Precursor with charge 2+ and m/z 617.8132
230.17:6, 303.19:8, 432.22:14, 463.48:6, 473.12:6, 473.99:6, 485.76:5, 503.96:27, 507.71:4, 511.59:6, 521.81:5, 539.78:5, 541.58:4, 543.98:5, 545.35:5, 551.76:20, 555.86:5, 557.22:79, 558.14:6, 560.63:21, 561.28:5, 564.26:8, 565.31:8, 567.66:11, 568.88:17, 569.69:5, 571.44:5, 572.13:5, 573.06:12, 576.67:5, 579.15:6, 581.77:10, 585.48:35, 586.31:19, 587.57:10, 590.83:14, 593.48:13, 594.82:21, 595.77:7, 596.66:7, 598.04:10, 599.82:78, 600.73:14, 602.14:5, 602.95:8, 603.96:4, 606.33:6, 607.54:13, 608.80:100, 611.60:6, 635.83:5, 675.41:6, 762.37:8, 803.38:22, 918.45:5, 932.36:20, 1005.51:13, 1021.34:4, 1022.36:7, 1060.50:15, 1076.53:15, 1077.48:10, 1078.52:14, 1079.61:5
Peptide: [+229.1629]-SGVSGGEEGAR
Confidence in the match: 0.99
Precursor mass error: -2.7 ppm
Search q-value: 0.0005
Peptide ends: one end was not made by the enzyme
Explained peaks: {"303.19": "y(3)", "432.22": "y(4)", "561.28": "y(5)", "608.80": "parent-H2O++", "675.41": "y(7)", "762.37": "y(8)", "803.38": "b(7)", "918.45": "y(10)", "932.36": "b(8)", "1060.50": "b(10)"}

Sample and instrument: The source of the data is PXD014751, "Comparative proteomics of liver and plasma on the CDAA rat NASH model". Origin (species): Rattus norvegicus. Sample conditions: strain: Han Wistar (RjHan:WI); time: 12 weeks on diet; diet: CDAA and CSAA animals mixed in one TMT plex. Protein cleavage by trypsin. Mass spectrometer Orbitrap Fusion Lumos, fragmentation CID. Fragment tolerance: 0.5 m/z.